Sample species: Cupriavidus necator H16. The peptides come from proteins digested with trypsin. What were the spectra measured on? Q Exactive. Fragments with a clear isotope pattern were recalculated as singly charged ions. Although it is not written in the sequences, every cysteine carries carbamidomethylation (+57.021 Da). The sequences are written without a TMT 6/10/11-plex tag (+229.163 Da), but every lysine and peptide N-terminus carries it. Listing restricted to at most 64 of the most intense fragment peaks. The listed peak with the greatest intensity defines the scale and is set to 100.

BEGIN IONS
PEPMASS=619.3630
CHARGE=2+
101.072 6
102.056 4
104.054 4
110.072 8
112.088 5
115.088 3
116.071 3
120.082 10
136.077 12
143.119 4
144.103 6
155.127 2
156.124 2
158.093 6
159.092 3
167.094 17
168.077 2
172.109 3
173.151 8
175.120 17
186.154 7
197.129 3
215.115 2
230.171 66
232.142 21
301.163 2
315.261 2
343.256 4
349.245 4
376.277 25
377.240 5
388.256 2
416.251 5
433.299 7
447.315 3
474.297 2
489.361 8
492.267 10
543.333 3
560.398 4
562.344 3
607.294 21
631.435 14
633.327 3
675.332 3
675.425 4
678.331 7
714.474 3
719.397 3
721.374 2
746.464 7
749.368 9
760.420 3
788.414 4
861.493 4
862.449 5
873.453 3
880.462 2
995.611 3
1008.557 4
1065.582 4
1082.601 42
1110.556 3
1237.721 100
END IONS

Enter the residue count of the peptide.
Its length is 7 residues.

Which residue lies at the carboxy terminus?
Lysine (K).

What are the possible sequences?
FDDAALK 99%

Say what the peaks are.
376.28: y1 | 489.36: y2 | 560.40: y3 | 631.44: y4 | 746.46: y5 | 861.49: y6 | 377.24: b1 | 492.27: b2 | 607.29: b3 | 678.33: b4 | 749.37: b5 | 862.45: b6 | 349.25: a1 | 721.37: a5 | 1237.72: precursor | 120.08: Imm-F | 230.17: intact tag